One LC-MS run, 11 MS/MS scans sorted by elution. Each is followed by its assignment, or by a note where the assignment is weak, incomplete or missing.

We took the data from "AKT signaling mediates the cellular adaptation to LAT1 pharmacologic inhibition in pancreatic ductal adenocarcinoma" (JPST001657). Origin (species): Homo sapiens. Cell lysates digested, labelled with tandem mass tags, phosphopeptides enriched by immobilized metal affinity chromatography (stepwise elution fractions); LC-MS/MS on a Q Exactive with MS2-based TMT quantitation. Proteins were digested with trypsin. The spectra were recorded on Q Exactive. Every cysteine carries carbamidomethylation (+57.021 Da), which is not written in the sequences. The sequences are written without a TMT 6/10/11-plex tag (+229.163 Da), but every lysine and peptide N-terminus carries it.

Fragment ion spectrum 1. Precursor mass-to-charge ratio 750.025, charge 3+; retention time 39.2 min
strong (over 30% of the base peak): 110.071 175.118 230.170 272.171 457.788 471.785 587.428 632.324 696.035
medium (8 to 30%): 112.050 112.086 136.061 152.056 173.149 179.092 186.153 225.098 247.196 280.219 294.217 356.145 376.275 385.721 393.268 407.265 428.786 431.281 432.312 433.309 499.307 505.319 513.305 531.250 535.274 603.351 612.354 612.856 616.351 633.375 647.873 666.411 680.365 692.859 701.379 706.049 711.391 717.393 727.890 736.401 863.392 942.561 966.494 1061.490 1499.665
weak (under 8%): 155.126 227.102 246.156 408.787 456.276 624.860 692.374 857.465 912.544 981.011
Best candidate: KPEEM[+15.9949]PTACPGHS[+79.9663]PR (0.99)
Protein: SWI/SNF-related matrix-associated actin-dependent regulator of chromatin subfamily A-like protein 1 (SMARCAL1, Q9NZC9)
Protein's organism: Homo sapiens
Precursor neutral mass: 2247.053 Da
Annotation:
imm H: 110.071
imm R-NH3: 112.086
y1: 175.118
cleaved tag: 230.170
y2: 272.171
b1^2: 294.217
int(PEE): 356.145
b3^2: 407.265
b4^2: 471.785
y10-H3PO4^2: 531.250
y5-H3PO4: 535.274
b1: 587.428
y6-H3PO4: 632.324
y8-H3PO4: 863.392
b4: 942.561
y10-H3PO4: 1061.490

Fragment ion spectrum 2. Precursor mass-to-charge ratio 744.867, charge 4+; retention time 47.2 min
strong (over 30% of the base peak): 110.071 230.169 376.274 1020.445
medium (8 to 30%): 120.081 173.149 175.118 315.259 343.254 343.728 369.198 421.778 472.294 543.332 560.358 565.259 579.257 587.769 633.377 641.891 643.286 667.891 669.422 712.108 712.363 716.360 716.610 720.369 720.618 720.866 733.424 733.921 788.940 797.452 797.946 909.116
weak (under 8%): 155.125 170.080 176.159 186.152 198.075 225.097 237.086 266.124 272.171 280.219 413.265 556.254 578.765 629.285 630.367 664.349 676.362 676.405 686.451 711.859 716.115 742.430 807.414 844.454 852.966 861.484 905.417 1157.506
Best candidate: LEASDCDHQQNS[+79.9663]PTLERPGRK (0.98)
Protein: Nicotinamide/nicotinic acid mononucleotide adenylyltransferase 1 (NMNAT1, Q9HAN9)
Protein's organism: Homo sapiens
Precursor neutral mass: 2975.439 Da
Annotation:
imm H: 110.071
cleaved tag: 230.169
int(HQ): 266.124
a1: 315.259
b1: 343.254
y4^2: 343.728
y1: 376.274
y5-NH3^2: 413.265
y5^2: 421.778
b2: 472.294
b3: 543.332
b8^2: 579.257
b4: 630.367
y9-NH3^2: 633.377
y9^2: 641.891
b9^2: 643.286
y4-NH3: 669.422
y10-H3PO4^2: 676.405
y4: 686.451
precursor-H3PO4^4: 720.369
precursor-H3PO4^4+i: 720.618
precursor-H3PO4^4+2i: 720.866
y11-H3PO4^2: 733.424
y11-H3PO4^2+i: 733.921
y12-H3PO4^2: 797.452
y13-H3PO4^2: 861.484
b6: 905.417
b7: 1020.445
b8: 1157.506

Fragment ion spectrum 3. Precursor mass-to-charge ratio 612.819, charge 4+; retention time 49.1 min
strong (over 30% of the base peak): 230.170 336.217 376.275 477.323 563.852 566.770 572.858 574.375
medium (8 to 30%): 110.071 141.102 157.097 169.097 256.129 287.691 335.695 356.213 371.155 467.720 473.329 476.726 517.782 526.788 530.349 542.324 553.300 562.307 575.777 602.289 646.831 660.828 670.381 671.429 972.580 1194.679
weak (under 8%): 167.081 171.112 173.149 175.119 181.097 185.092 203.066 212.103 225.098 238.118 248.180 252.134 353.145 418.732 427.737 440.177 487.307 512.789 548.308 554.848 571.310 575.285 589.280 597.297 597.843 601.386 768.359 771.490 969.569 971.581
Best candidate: RSS[+79.9663]QPSPTAVPASDSPPTK (0.50) / RS[+79.9663]SQPSPTAVPASDSPPTK (0.50)
The doubt is over which residue is modified.
Protein: MAP7 domain-containing protein 1 (MAP7D1, Q3KQU3)
Protein's organism: Homo sapiens
Precursor neutral mass: 2447.247 Da
Annotation for the first candidate:
int(PA-CO): 141.102
int(PS-CO): 157.097
int(PS-H2O): 167.081
int(PA): 169.097
int(AV): 171.112
int(PS): 185.092
int(SD): 203.066
cleaved tag: 230.170
int(PAS-H2O): 238.118
int(PAS): 256.129
y3^2: 287.691
b4-H3PO4^2: 335.695
y4^2: 336.217
int(PASD): 371.155
y1: 376.275
b6-H3PO4^2: 427.737
b6-H2O^2: 467.720
b6^2: 476.726
y2: 477.323
b8-H3PO4^2: 526.788
b3-H3PO4: 542.324
int(PSPTAV): 553.300
b9-H3PO4^2: 562.307
b8-H2O^2: 566.770
y3: 574.375
b8^2: 575.777
b9-H2O^2: 602.289
b10^2: 660.828
b4-H3PO4: 670.381
y4: 671.429
b4: 768.359

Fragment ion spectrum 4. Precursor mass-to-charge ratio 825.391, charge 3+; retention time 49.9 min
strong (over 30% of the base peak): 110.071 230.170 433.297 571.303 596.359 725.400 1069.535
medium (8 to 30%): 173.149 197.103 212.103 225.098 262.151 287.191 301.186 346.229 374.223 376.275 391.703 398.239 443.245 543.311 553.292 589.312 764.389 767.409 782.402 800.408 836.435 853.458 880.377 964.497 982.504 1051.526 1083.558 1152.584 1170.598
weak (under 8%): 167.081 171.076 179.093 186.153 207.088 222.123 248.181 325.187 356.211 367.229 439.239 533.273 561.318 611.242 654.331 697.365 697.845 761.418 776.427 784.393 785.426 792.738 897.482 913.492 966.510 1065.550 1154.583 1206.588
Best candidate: GSSQPNLS[+79.9663]TSHSEQEYGK (0.40) / GSSQPNLST[+79.9663]SHSEQEYGK (0.35) / GSSQPNLSTS[+79.9663]HSEQEYGK (0.20)
The doubt is over which residue is modified.
Protein: Epsin-2 (EPN2, O95208)
Protein's organism: Homo sapiens
Precursor neutral mass: 2473.151 Da
Annotation for the first candidate:
imm H: 110.071
int(SH-CO): 197.103
int(SH-H2O): 207.088
int(PN): 212.103
int(SH): 225.098
cleaved tag: 230.170
b1: 287.191
int(PNL): 325.187
a2: 346.229
b2-H2O: 356.211
b2: 374.223
y1: 376.275
y2: 433.297
b3-H2O: 443.245
a4: 561.318
b4-H2O: 571.303
b4: 589.312
y3: 596.359
b11-H3PO4^2: 654.331
y10^2: 697.845
y4: 725.400
b6-H2O: 782.402
precursor-H3PO4^3: 792.738
b6: 800.408
y5-NH3: 836.435
y5: 853.458
b7: 913.492
y6-H2O: 964.497
y6: 982.504
y7-H2O: 1051.526
y7: 1069.535
b9-H3PO4: 1083.558
b10-H3PO4: 1170.598
y8: 1206.588

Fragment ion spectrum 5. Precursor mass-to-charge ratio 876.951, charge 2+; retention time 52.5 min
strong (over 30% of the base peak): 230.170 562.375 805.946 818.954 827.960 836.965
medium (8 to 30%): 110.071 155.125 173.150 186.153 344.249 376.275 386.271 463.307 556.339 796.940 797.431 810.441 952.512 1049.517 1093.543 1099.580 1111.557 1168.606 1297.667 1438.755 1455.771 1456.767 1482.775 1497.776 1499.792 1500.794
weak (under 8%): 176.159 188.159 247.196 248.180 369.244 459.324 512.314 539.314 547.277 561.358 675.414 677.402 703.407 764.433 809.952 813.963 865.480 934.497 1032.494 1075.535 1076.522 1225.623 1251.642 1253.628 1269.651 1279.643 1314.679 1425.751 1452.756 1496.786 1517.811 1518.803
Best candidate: RTS[+79.9663]FSTSDVSK (0.85) / RT[+79.9663]SFSTSDVSK (0.10)
The doubt is over which residue is modified.
Protein: Unconventional myosin-IXb (MYO9B, Q13459)
Protein's organism: Homo sapiens
Precursor neutral mass: 1751.887 Da
Annotation for the first candidate:
cleaved tag: 230.170
y1: 376.275
b1: 386.271
a2: 459.324
y2: 463.307
b8-H3PO4^2: 547.277
b3-H3PO4: 556.339
y3: 562.375
y4: 677.402
b4-H3PO4: 703.407
y5: 764.433
precursor-H3PO4^2: 827.960
y6: 865.480
y7-H2O: 934.497
y7: 952.512
b8-H3PO4: 1093.543
y8: 1099.580
y9-H3PO4: 1168.606
y10-H3PO4: 1269.651
b10-H3PO4: 1279.643

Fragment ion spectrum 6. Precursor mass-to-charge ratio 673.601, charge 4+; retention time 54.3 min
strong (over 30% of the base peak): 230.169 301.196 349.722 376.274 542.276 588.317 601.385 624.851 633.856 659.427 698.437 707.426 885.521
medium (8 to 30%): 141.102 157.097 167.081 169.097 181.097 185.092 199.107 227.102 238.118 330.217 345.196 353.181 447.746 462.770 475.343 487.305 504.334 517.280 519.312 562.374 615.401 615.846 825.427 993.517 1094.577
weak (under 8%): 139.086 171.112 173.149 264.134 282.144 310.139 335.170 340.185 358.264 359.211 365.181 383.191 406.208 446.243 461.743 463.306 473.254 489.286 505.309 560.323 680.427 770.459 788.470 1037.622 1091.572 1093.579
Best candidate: ESAAPAS[+79.9663]PAPSPAPSPTPAPPQK (0.95)
Protein: MAP7 domain-containing protein 1 (MAP7D1, Q3KQU3)
Protein's organism: Homo sapiens
Precursor neutral mass: 2690.375 Da
Annotation:
int(AP-CO): 141.102
int(PS-CO): 157.097
int(PS-H2O): 167.081
int(AP): 169.097
int(PT-CO): 171.112
int(PT-H2O): 181.097
int(PS): 185.092
int(PT): 199.107
cleaved tag: 230.169
int(PSP-H2O): 264.134
int(PSP): 282.144
y3^2: 301.196
y4^2: 349.722
int(PAPS): 353.181
y1-H2O: 358.264
b1: 359.211
y1: 376.274
int(PSPT): 383.191
b2: 446.243
y2-NH3: 487.305
a3: 489.286
y2: 504.334
b3: 517.280
a4: 560.323
b4: 588.317
y3: 601.385
y4-H2O: 680.427
y4: 698.437
b7-H3PO4: 825.427
b9-H3PO4: 993.517

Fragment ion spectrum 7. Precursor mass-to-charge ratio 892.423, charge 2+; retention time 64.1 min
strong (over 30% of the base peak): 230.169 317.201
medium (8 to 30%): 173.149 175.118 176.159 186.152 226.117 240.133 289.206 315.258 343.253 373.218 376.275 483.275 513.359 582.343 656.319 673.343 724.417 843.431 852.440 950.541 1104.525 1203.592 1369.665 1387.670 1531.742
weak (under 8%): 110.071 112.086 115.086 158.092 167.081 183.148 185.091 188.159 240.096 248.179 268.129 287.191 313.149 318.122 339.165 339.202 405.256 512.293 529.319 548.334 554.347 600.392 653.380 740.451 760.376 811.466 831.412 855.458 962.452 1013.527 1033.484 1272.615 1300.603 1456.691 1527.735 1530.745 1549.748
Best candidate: SPS[+79.9663]VAAMASPQLCR (0.98)
Protein: Isoform 2 of 3-mercaptopyruvate sulfurtransferase (MPST, P25325-2)
Protein's organism: Homo sapiens
Precursor neutral mass: 1782.831 Da
Annotation:
imm R-NH3: 112.086
y1-NH3: 158.092
y1: 175.118
cleaved tag: 230.169
a1: 289.206
int(SPQ): 313.149
b1: 317.201
y2-NH3: 318.122
int(PQL): 339.202
b3-H3PO4: 483.275
b4-H3PO4: 582.343
b5-H3PO4: 653.380
y5-NH3: 656.319
y5: 673.343
b6-H3PO4: 724.417
y6: 760.376
y7: 831.412
precursor-H3PO4^2: 843.431
b7-H3PO4: 855.458
y8: 962.452
b9-H3PO4: 1013.527
y9: 1033.484
y10: 1104.525
y11: 1203.592
y12-H3PO4: 1272.615
y13-H3PO4: 1369.665

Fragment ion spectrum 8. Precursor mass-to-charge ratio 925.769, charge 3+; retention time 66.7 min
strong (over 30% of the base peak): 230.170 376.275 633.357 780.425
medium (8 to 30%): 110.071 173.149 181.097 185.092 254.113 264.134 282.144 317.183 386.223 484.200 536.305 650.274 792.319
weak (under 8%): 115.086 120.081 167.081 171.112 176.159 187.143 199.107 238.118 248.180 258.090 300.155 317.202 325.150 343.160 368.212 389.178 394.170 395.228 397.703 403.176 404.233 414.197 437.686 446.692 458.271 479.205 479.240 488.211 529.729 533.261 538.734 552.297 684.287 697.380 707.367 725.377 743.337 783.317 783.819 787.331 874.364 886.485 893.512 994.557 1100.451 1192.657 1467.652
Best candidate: SS[+79.9663]PSHSTTSGETDPTTIFPCK (0.95)
Protein: Transcriptional-regulating factor 1 (TRERF1, Q96PN7)
Protein's organism: Homo sapiens
Precursor neutral mass: 2774.285 Da
Annotation:
imm H: 110.071
imm F: 120.081
int(PS-H2O): 167.081
int(PT-CO): 171.112
int(PT-H2O): 181.097
int(PS): 185.092
int(PT): 199.107
cleaved tag: 230.170
int(PC): 258.090
int(PTT-H2O): 282.144
int(PTT): 300.155
y3^2: 317.183
b1: 317.202
y1: 376.275
b2-H3PO4: 386.223
b5-H2O^2: 394.170
b6-H3PO4^2: 397.703
b5^2: 403.176
b6-H2O^2: 437.686
b6^2: 446.692
b2: 484.200
b7-H2O^2: 488.211
y2: 536.305
b8-H2O^2: 538.734
y3: 633.357
b4-H2O: 650.274
b11^2: 684.287
b5-H3PO4: 707.367
b13-H3PO4^2: 743.337
y4: 780.425
b13-H2O^2: 783.317
b13-H2O^2+i: 783.819
b5-H2O: 787.331
b13^2: 792.319
b6-H2O: 874.364
y5: 893.512
y6: 994.557
y8: 1192.657

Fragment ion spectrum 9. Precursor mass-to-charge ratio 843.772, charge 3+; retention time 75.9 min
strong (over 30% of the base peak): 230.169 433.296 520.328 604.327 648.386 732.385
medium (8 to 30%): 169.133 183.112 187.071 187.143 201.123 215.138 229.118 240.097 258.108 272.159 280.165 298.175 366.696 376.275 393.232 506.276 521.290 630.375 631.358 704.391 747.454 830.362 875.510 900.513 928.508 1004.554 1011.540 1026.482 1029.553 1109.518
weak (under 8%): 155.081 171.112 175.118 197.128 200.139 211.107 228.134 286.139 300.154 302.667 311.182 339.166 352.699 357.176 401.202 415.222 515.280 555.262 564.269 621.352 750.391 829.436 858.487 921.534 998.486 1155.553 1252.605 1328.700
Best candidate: YQT[+79.9663]QPVTLGEVEQVQSGK (0.99)
Protein: Supervillin (SVIL, O95425)
Protein's organism: Homo sapiens
Precursor neutral mass: 2528.294 Da
Annotation:
int(PV-CO): 169.133
int(LG): 171.112
int(VT-H2O): 183.112
int(GE): 187.071
int(TL-CO): 187.143
int(PV): 197.128
int(QV-CO): 200.139
int(VT): 201.123
int(EV-H2O): 211.107
int(TL): 215.138
int(QV): 228.134
int(EV): 229.118
cleaved tag: 230.169
int(EQ-H2O): 240.097
int(EQ): 258.108
int(TLG): 272.159
int(PVT-H2O): 280.165
int(GEV): 286.139
int(PVT): 298.175
int(LGE): 300.154
int(VEQ-H2O): 339.166
int(VEQ): 357.176
y1: 376.275
b1: 393.232
int(TLGE): 401.202
y2: 433.296
y3: 520.328
b2: 521.290
b3-H3PO4: 604.327
y4-H2O: 630.375
y4-NH3: 631.358
y4: 648.386
b4-H3PO4: 732.385
y5: 747.454
b5-H3PO4: 829.436
b4: 830.362
y6-NH3: 858.487
y6: 875.510
b6-H3PO4: 928.508
a6: 998.486
y7: 1004.554
b6: 1026.482
b7-H3PO4: 1029.553
b7-H2O: 1109.518
b10-H3PO4: 1328.700

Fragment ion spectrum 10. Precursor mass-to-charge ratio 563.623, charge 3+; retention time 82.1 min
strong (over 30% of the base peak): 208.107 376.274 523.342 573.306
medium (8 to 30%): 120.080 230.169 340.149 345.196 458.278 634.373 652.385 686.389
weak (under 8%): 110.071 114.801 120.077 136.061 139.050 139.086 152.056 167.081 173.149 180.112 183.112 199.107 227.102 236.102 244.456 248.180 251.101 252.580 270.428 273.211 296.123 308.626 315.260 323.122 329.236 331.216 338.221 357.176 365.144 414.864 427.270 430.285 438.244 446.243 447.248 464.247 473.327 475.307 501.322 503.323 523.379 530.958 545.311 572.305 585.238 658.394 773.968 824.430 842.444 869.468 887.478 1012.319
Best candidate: DIDISS[+79.9663]PEFK (0.80) / DIDIS[+79.9663]SPEFK (0.20)
The doubt is over which residue is modified.
Protein: Neuroblast differentiation-associated protein AHNAK (AHNAK, Q09666)
Protein's organism: Homo sapiens
Precursor neutral mass: 1687.847 Da
Annotation for the first candidate:
imm F: 120.080
int(PE-CO): 199.107
int(PE): 227.102
cleaved tag: 230.169
b1: 345.196
y1: 376.274
a2: 430.285
b2: 458.278
y2: 523.342
precursor-H3PO4^3: 530.958
a3: 545.311
b3: 573.306
y3-H2O: 634.373
y3: 652.385
a4: 658.394
b4: 686.389
b6-H3PO4: 842.444

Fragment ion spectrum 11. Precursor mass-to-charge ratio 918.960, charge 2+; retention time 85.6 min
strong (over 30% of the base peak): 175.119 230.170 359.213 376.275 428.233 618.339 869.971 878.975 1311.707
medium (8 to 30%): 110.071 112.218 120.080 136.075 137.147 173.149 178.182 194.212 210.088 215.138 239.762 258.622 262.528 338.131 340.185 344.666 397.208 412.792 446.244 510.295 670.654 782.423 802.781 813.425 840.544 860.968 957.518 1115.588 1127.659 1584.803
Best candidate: ES[+79.9663]PVSAPLEGLICR (0.90)
Protein: Nuclear receptor corepressor 1 (NCOR1, O75376)
Protein's organism: Homo sapiens
Precursor neutral mass: 1835.905 Da
Annotation:
y1: 175.119
cleaved tag: 230.170
int(PLE): 340.185
b1: 359.213
int(PLEG): 397.208
b2-H3PO4: 428.233
int(PLEGL): 510.295
y5: 618.339
b6-H3PO4: 782.423
precursor-H3PO4^2: 869.971
y8: 957.518
y10: 1115.588
y12: 1311.707